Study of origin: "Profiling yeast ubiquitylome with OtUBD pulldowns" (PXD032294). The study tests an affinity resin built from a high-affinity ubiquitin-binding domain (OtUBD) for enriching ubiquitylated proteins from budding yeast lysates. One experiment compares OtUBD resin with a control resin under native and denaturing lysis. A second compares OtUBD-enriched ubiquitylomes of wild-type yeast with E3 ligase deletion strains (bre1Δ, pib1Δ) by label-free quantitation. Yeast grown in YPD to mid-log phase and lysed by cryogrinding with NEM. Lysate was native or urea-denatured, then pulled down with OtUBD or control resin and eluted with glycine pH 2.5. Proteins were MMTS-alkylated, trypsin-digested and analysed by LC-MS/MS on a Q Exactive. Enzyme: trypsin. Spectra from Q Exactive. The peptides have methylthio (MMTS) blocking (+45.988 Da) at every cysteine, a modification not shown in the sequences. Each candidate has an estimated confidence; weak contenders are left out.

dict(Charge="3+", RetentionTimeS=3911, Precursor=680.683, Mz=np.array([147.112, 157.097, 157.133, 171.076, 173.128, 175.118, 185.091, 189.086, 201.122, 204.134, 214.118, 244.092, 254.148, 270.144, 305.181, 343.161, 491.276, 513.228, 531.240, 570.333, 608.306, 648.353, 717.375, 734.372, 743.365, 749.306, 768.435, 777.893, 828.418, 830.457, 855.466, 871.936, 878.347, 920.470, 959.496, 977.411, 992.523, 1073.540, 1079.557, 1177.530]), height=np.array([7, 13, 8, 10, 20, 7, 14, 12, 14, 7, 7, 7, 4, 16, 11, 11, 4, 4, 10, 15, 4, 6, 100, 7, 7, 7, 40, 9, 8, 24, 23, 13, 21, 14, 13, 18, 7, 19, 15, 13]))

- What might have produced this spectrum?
  - ISPSTSSTSISHSPTPANLR 0.99

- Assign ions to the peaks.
  a_2 173.13
y_1 175.12
b_2 201.12
internal TPA 270.14
y_5 570.33
y_14 2+ 734.37
y_7 768.44
y_15 2+ 777.89
y_16 2+ 828.42
y_8 855.47
y_17 2+ 871.94
y_9 992.52
y_10 1079.56